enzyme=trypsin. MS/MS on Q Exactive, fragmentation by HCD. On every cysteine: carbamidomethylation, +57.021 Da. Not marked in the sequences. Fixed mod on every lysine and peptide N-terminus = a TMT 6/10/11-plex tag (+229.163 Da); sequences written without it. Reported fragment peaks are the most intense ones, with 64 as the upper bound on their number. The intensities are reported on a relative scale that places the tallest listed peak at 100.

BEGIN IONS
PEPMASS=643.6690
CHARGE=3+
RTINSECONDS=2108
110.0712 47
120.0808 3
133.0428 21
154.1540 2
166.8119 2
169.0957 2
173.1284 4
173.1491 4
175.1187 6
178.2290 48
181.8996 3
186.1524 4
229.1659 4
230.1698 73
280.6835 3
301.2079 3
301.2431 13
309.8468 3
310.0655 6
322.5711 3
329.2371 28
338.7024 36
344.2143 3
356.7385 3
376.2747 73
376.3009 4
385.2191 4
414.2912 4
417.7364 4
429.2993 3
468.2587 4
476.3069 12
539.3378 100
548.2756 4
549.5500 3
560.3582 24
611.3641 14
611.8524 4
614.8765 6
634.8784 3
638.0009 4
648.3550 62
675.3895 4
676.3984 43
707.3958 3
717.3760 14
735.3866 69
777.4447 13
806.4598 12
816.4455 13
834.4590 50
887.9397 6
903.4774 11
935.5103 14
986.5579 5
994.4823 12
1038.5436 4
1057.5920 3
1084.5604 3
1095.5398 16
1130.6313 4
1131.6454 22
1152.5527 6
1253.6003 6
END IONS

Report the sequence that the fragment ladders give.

Precursor record: m/z 643.6690 | charge 3+ | neutral mass 1927.985 Da.

y ions in order from the C-terminus, measured from water plus a proton (19.018):
y1 376.2747: +357.2569 = K(+229.16)
y2 539.3378: +163.0631 = Y
y3 676.3984: +137.0606 = H
y4 777.4447: +101.0463 = T
y6 935.5103: +158.0656 = a gap, perhaps A + S, or G + T
The last y ion falls 993.48 short of MH+, which corresponds to a gap (residues unknown)

In the b series, reading runs from the N-terminus and begins at a proton (1.007):
b1 329.2371: +328.2298 = V with the terminal +229.16
b2 476.3069: +147.0698 = F
b4 648.3550: +172.0481 = a gap, perhaps D + G
b5 735.3866: +87.0316 = S
b6 834.4590: +99.0724 = V
b7 994.4823: +160.0233 = C(+57.02)
b8 1095.5398: +101.0575 = T
b9 1152.5527: +57.0129 = G
b10 1253.6003: +101.0476 = T
From the last b ion to the whole peptide (MH+, less water): 657.38 = a gap (residues unknown)

What the steps support is VF[172.0481 Da]SVCTGTHYK; they leave the rest open.

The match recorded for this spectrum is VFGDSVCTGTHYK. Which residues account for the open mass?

172.0481 = GD (calculated 172.048)
The peptide's calculated mass is 1927.987 Da.

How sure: near certain, 99%
Fragment annotation: 376.2747 = y1+ | 539.3378 = y2+ | 676.3984 = y3+ | 338.7024 = y3++ | 777.4447 = y4+ | 417.7364 = y5++ | 935.5103 = y6+ | 468.2587 = y6++ | 548.2756 = y7++ | 329.2371 = b1+ | 476.3069 = b2+ | 648.3550 = b4+ | 735.3866 = b5+ | 834.4590 = b6+ | 994.4823 = b7+ | 1095.5398 = b8+ | 1152.5527 = b9+ | 1253.6003 = b10+ | 717.3760 = b5-H2O+ | 816.4455 = b6-H2O+ | 301.2431 = a1+ | 707.3958 = a5+ | 806.4598 = a6+ | 110.0712 = imm H | 120.0808 = imm F | 133.0428 = imm C(cam) | 230.1698 = tag ion